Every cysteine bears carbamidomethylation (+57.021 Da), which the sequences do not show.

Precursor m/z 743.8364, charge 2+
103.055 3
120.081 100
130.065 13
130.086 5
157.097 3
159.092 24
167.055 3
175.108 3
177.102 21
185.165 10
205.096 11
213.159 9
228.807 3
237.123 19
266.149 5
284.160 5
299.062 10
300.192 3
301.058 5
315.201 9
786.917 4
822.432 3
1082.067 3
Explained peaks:
y2 +FA	237.123
b2 +VL	213.159
b3 +S	300.192
a2	185.165
internal GF-CO	177.102
internal GF	205.096
immonium F	120.081
immonium W	159.092
Peptide: VLSWYDNEWGFA - low

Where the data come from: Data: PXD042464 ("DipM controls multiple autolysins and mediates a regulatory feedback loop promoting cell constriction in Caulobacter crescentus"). This sample is of Caulobacter vibrioides origin. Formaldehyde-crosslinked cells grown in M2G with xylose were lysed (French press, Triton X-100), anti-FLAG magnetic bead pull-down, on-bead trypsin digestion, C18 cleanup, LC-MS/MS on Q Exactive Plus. Sample details: strain: NA1000 derivative; material: cells; extract: anti-FLAG co-immunoprecipitation after formaldehyde crosslinking. Enzymatic digestion was performed using trypsin. Acquisition details: instrument Q Exactive Plus, fragmentation HCD.